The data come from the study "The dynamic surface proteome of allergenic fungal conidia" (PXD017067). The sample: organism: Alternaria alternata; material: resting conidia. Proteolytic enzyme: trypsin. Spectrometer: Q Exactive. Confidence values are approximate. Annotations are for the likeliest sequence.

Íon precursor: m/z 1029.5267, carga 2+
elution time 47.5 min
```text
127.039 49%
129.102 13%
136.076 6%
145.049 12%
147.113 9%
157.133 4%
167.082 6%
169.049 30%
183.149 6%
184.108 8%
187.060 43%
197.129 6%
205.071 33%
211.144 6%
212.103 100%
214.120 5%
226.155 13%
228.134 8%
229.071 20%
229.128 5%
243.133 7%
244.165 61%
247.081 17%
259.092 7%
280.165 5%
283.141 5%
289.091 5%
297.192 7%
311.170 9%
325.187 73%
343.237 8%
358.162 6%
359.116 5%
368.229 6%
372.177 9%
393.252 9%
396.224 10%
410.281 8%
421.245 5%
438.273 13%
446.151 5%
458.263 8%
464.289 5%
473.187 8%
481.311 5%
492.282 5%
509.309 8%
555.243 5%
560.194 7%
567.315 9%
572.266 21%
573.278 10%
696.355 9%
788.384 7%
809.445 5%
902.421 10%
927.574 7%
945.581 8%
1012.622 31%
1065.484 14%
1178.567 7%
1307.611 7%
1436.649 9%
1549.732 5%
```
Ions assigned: 325.187 [internal PNL], 244.165 [y2], 1065.484 [y9], 438.273 [internal PNLL], 226.155 [y2-H2O], 129.102 [y1-H2O], 396.224 [b4], 902.421 [y8], 147.113 [y1], 567.315 [internal PNLLE], 696.355 [internal PNLLEE], 1436.649 [y12], 372.177 [internal LEE], 509.309 [b5], 458.263 [y4], 343.237 [y3], 788.384 [y7], 1178.567 [y10], 1307.611 [y11], 368.229 [a4], 136.076 [immonium Y], 481.311 [a5], 446.151 [internal SQDD], 283.141 [internal APN], 492.282 [b5-NH3], 1549.732 [y13], 157.133 [a2]
Match: IAPNLLEELYNSQDDVPK 99%
Mods: none
Calculated monoisotopic mass: 2057.0317 Da
Precursor mass error: +3.5 ppm
Intensity explained: 39%
Cleavages seen: 12 of 17
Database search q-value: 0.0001
Source protein: Transaldolase (AA0117_g5183, A0A177DIQ1)
Neutral mass: 2057.039 Da
Order not fixed by the main ion series: I1-N4, S12-D14